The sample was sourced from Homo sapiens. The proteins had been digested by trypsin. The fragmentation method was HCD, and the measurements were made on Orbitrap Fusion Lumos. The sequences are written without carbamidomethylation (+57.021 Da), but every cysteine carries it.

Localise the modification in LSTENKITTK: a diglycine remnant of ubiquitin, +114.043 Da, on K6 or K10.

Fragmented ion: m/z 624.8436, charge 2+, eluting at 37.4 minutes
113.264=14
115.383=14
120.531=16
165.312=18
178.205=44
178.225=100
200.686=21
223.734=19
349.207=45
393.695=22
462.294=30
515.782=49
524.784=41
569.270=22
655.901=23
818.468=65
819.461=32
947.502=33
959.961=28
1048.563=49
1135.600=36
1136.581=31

K6 is the modified position, so the peptide reads LSTENK[+114.0429]ITTK. A fit to y3 at 349.207 and y4 at 462.294 is obtained with K6 and not with K10.

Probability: 0.99
Assigned peaks:
818.468: y6
515.782: y8-H2O²⁺
1048.563: y8
349.207: y3
524.784: y8²⁺
1135.600: y9
947.502: y7
462.294: y4